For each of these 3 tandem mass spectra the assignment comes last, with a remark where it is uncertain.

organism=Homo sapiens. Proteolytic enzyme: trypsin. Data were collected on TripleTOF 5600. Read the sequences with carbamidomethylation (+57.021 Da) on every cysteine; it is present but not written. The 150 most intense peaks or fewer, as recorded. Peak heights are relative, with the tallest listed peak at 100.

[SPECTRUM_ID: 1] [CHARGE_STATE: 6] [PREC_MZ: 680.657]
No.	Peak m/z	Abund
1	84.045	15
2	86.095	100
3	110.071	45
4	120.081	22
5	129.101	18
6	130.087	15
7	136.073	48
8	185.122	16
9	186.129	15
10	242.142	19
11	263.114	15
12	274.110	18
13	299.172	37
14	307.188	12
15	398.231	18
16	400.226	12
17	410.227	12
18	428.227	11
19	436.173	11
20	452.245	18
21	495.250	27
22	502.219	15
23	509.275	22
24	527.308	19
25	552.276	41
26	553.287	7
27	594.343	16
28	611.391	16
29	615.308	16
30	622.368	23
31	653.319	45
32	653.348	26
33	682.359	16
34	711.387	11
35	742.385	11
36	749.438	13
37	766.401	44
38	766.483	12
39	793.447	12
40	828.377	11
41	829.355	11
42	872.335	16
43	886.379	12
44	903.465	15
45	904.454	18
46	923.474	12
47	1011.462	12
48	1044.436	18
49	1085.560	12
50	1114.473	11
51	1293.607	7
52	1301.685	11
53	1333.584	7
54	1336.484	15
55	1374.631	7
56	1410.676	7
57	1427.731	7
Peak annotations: 84.045 imm Q-NH3; 86.095 imm L/I; 110.071 imm H; 120.081 imm F; 129.101 y1-H2O; 130.087 y1-NH3; 136.073 imm Y; 299.172 b3; 398.231 b4; 452.245 y9++; 495.250 y5; 509.275 b5-NH3; 552.276 y6; 622.368 b6-NH3; 653.319 y7; 766.401 y8; 903.465 y9
ID: LANVQLLDTDGGFVHSDGAISCHDMFDFLHLTGGGYAK
Estimated confidence: 0.60

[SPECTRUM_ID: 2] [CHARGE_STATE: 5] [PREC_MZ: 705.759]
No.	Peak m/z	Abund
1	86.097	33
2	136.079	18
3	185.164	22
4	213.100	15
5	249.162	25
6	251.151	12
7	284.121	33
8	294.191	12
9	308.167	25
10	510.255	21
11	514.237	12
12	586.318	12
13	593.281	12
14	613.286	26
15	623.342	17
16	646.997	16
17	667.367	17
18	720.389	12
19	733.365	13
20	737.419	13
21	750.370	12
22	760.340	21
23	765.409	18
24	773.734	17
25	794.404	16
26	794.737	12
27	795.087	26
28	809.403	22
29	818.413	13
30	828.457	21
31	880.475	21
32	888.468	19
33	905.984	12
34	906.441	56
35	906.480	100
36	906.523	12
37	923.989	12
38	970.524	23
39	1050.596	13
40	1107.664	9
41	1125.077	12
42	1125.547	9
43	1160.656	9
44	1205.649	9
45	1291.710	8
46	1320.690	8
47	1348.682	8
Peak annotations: 86.097 imm L/I; 185.164 a2; 284.121 internal PAD; 510.255 y4; 613.286 internal PADLSE; 623.342 y5; 646.997 b17+++; 750.370 b19+++; 765.409 b7; 809.403 y7; 828.457 b15-H2O++; 905.984 b16++; 906.441 y8; 1125.077 b19++; 1205.649 b11
ID: LVIGHNMLLDVMHTVHQFYCPLPADLSEFK
Estimated confidence: 0.90
Calculated mass: 3523.7455 Da
Cleavages seen: 9 of 29
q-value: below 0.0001
Taxon: Homo sapiens
Order taken from the database: L1-M7, L8-V11, M12-H16, F18-Y19, C20-L22, A24-D25, S27-K30

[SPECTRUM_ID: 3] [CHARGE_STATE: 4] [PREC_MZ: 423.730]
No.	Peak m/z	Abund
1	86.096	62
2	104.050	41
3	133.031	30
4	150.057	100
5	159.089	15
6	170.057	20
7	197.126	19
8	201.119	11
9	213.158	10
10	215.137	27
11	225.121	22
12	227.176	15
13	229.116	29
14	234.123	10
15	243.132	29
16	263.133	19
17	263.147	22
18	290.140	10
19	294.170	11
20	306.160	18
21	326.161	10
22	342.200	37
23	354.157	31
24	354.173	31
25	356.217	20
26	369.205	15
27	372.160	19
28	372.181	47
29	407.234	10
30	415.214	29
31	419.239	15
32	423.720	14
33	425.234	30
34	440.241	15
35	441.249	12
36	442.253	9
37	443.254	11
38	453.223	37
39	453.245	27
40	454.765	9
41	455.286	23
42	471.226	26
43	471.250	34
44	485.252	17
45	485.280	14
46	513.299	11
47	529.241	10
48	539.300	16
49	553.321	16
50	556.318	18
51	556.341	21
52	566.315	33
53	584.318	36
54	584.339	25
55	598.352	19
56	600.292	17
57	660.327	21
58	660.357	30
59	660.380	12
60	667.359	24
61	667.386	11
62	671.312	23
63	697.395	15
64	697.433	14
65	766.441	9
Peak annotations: 86.096 imm L/I; 369.205 y3; 419.239 y8++; 454.765 y9++; 529.241 b5; 553.321 y5; 600.292 b6; 667.359 y6; 671.312 b7; 766.441 y7
ID: CPSIAAAIAAVNALHGR
Estimated confidence: 0.90
Calculated mass: 1690.8937 Da
Cleavages seen: 9 of 16
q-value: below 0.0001
Taxon: Homo sapiens
Order taken from the database: C1-A5, A13-L14, H15-R17